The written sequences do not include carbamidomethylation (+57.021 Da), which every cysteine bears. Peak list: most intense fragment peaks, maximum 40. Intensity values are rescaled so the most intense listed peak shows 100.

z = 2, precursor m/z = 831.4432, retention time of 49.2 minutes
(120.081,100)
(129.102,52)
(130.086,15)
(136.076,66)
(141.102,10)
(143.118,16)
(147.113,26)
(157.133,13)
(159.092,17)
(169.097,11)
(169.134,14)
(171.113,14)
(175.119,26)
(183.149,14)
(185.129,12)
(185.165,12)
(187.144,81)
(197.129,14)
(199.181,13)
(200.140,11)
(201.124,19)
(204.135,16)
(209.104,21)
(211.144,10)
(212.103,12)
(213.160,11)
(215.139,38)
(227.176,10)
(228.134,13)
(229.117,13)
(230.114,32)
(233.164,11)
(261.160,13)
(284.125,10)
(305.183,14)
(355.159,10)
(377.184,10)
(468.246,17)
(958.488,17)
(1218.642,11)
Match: TITQFIYDVLYTGK (confidence 0.99)
Elemental formula: C79H120N16O23
Calculated mass: 1660.8712 Da
Intensity explained: 67%
Bond coverage: 7 of 13
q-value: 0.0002
Precursor neutral mass: 1660.872 Da
Residues whose order the peaks leave open: T1-I2, T3-Q4, F5-I6, Y7-L10
Annotation:
(120.081,100) (imm(F))
(129.102,52) (y1-H2O)
(130.086,15) (y1-NH3)
(136.076,66) (imm(Y))
(141.102,10) (unassigned)
(143.118,16) (unassigned)
(147.113,26) (y1)
(157.133,13) (unassigned)
(159.092,17) (unassigned)
(169.097,11) (unassigned)
(169.134,14) (unassigned)
(171.113,14) (unassigned)
(175.119,26) (unassigned)
(183.149,14) (unassigned)
(185.129,12) (unassigned)
(185.165,12) (internal-VL-CO)
(187.144,81) (a2)
(197.129,14) (b2-H2O)
(199.181,13) (unassigned)
(200.140,11) (unassigned)
(201.124,19) (unassigned)
(204.135,16) (y2)
(209.104,21) (unassigned)
(211.144,10) (unassigned)
(212.103,12) (internal-TQ-H2O)
(213.160,11) (internal-VL)
(215.139,38) (b2)
(227.176,10) (unassigned)
(228.134,13) (unassigned)
(229.117,13) (unassigned)
(230.114,32) (internal-TQ)
(233.164,11) (internal-FI-CO)
(261.160,13) (internal-FI)
(284.125,10) (unassigned)
(305.183,14) (y3)
(355.159,10) (unassigned)
(377.184,10) (internal-TQF)
(468.246,17) (y4)
(958.488,17) (y8)
(1218.642,11) (y10)

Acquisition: Digested with trypsin. Mass spectrometer: Q Exactive HF. Fragmentation method: HCD.